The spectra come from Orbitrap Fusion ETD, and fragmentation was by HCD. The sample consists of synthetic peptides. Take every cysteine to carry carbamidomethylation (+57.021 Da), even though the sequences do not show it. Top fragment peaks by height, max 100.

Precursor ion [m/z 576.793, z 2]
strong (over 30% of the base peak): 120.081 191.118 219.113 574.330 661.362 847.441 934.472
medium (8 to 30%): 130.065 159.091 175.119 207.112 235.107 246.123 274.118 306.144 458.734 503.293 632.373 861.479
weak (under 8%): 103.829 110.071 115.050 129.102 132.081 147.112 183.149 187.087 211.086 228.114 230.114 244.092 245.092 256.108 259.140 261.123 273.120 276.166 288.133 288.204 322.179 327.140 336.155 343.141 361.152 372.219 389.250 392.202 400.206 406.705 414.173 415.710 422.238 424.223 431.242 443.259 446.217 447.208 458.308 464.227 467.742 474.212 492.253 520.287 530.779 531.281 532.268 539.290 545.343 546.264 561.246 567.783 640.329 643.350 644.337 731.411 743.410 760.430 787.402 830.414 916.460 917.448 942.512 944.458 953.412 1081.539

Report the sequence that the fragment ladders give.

Converting the precursor at m/z 576.793 (2+) to neutral mass gives 1151.571 Da.

y-ion series, C-terminus onward, starting at 19.018 (water plus a proton):
y1 175.119: +156.101 = R
y2 276.166: +101.047 = T
y3 389.250: +113.084 = L/I
y4 503.293: +114.043 = N
y5 574.330: +71.037 = A
y6 661.362: +87.032 = S
y7 847.441: +186.079 = W
y8 934.472: +87.031 = S
y9 1081.539: +147.067 = F
Beyond the last y ion, up to the whole peptide (MH+): 71.04 = A

b series from the N-terminal end, starting value H+ (1.007):
b2 219.113: +218.106 = a gap consistent with A + F
b3 306.144: +87.031 = S

It matches AFSWSANLTR, which is 1151.572 Da by calculation. The mass differences alone cannot distinguish L from I.

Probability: 99%
Annotation:
imm(F): 120.081
imm(W): 159.091
y1: 175.119
a2: 191.118
internal-FS-CO: 207.112
b2: 219.113
internal-FS: 235.107
internal-SW-CO: 246.123
internal-SW-H2O: 256.108
y2-NH3: 259.140
internal-SAN: 273.120
internal-SW: 274.118
y2: 276.166
b3-H2O: 288.133
b3: 306.144
y6-H2O++: 322.179
internal-SWS-H2O: 343.141
internal-SWS: 361.152
y3: 389.250
y7-NH3++: 415.710
y7++: 424.223
y8-H2O++: 458.734
y8++: 467.742
b4-H2O: 474.212
y4: 503.293
y9-H2O++: 532.268
b5-H2O: 561.246
precursor-H2O++: 567.783
y5: 574.330
y6-H2O: 643.350
y6-NH3: 644.337
y6: 661.362
y7-NH3: 830.414
y7: 847.441
y8-H2O: 916.460
y8-NH3: 917.448
y8: 934.472
y9: 1081.539